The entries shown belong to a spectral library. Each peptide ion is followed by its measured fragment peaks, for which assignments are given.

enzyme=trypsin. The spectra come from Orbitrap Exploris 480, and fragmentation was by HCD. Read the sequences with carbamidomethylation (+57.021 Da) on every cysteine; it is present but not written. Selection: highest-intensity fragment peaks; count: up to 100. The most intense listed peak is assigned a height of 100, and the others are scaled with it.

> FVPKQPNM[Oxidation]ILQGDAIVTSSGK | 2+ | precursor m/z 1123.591
(111.171,3%);(111.227,3%);(120.081,2%) "imm F";(124.846,2%);(124.902,4%);
(124.941,2%);(124.954,25%);(129.102,10%) "y1-18";(204.134,2%) "y2";(219.148,4%) "a2";
(226.154,21%);(227.102,7%);(246.127,2%);(247.143,2%) "b2";(261.155,9%);
(267.148,2%);(277.119,2%);(288.202,3%);(291.165,4%) "y3";(295.143,3%);
(328.149,2%);(336.203,3%);(337.188,2%);(344.184,2%);(354.212,16%) "int(PKQ)";
(355.196,41%);(378.198,4%) "y4";(390.201,3%);(424.186,10%);(456.244,8%);
(469.240,2%);(470.227,4%);(479.245,11%) "y5";(487.250,100%);(491.251,2%);
(507.223,3%);(509.277,2%);(525.232,6%);(537.270,5%);(570.284,2%);
(578.313,7%) "y6";(582.339,5%) "b5-18";(583.334,2%);(588.298,26%);(600.349,19%) "b5";
(610.329,3%);(620.309,6%);(638.317,13%);(691.392,2%) "y7";(701.381,12%);
(735.371,2%);(761.418,2%);(762.432,6%) "y8";(812.423,2%);(823.936,3%);
(824.420,3%);(830.426,6%);(846.408,2%);(864.413,6%);(871.945,3%);
(872.449,3%);(878.943,2%) "y17-18^2+";(887.951,2%) "y17^2+";(934.483,6%) "y10";(938.503,2%);
(960.017,2%);(968.527,15%) "y19-64^2+";(991.522,3%) "y19-18^2+";(992.011,6%) "y19-17^2+";(992.513,12%) "y19-17^2+ iso1";
(1000.527,60%) "y19^2+";(1001.026,84%) "y19^2+ iso1";(1002.002,4%);(1010.521,4%);(1050.567,2%);
(1062.541,6%) "y11";(1066.565,2%);(1080.540,5%);(1089.513,3%);(1091.613,9%);
(1092.097,17%);(1106.547,15%);(1107.535,21%);(1114.553,2%);(1115.088,7%) "precursor-17^2+";
(1175.628,6%) "y12";(1288.685,2%);(1422.742,2%);(1485.759,2%);(1521.780,2%);
(1582.840,7%) "y16-64";(1584.815,2%);(1646.844,21%) "y16";(1648.803,7%);(1669.863,2%);
(1757.880,2%) "y17-17";(1758.862,2%);(1768.931,2%);(1774.899,2%) "y17";(1775.912,3%) "y17 iso1"
Probability correct: 0.99